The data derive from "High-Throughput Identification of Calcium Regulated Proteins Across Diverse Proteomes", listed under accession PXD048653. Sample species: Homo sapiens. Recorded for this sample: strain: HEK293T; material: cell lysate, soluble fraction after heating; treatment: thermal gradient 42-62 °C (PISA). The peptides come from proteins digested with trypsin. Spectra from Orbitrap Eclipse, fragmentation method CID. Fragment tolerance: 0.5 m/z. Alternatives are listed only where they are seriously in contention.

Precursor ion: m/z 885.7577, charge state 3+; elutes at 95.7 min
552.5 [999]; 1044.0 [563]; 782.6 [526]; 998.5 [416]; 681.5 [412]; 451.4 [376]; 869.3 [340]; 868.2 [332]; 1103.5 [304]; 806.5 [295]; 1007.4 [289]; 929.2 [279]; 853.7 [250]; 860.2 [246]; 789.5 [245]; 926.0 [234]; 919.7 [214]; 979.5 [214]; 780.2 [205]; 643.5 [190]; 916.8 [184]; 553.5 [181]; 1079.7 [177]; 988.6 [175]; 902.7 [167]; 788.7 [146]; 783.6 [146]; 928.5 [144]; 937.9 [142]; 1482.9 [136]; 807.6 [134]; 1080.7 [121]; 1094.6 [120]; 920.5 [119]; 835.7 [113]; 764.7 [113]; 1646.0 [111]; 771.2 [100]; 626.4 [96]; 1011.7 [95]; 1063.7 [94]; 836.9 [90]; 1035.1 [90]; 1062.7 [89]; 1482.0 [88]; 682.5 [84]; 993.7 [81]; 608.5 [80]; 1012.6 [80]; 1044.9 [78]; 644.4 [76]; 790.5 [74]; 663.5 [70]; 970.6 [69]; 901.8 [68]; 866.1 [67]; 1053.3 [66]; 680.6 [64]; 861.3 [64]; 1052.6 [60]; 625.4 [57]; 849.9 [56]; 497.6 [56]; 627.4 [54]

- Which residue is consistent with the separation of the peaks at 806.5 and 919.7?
  A gap of 113.2 fits leucine or isoleucine (L/I), residue mass 113.1.

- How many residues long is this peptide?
  Residue count: 20.

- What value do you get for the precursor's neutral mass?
  The calculation (m/z − 1.00728) × 3 returns 2654.251 Da.

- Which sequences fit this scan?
  QWNTLYLC(cam)GTDEYGTATETK(tmtpro)
How sure: 99%
Competing matches: none in contention

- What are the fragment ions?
  y2 552.5
y4 782.6
y3 681.5
y1 451.4
y13++ 869.3
b6 806.5
y15++ 1007.4
y5 853.7
y13-H2O++ 860.2
b7 919.7
y12-H2O++ 780.2
b5 643.5
y14-H2O++ 916.8
y2 13C 553.5
b8 1079.7
y4 13C 783.6
b16++ 937.9
b6 13C 807.6
b8 13C 1080.7
b7 13C 920.5
y5-H2O 835.7
b5-NH3 626.4
y7 1011.7
y16++ 1063.7
b8-NH3 1062.7
y3 13C 682.5
y7-H2O 993.7
b5 13C 644.4
y3-H2O 663.5
b18++ 1052.6
b5-H2O 625.4

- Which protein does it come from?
  Methionine--tRNA ligase, cytoplasmic (MARS1, P56192), residues 302 to 321.